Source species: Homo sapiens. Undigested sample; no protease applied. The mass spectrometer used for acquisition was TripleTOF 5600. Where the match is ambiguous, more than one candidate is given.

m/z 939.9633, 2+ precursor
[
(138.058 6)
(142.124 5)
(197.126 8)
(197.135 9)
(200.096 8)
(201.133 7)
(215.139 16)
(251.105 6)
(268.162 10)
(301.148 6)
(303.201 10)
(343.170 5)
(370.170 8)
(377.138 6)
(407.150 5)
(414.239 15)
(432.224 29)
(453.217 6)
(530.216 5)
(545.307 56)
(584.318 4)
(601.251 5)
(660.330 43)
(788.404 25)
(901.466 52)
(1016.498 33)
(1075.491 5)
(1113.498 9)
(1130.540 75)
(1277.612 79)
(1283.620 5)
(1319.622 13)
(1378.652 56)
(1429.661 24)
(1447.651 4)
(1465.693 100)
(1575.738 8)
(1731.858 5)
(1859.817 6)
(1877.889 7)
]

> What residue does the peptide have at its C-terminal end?
Residue: glutamine (Q).

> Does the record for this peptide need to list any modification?
No modification to report.

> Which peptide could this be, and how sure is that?
ITAQSTFNDLQDLREQ - secure

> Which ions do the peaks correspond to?
y12 1465.69
y10 1277.61
y9 1130.54
y4 545.31
y11 1378.65
y7 901.47
y5 660.33
y8 1016.50
y3 432.22
y6 788.40
b2 215.14
b4 414.24
b3-H2O 268.16
y9-NH3 1113.50
b2-H2O 197.13
y13-H2O 1575.74
internal-TAQ 301.15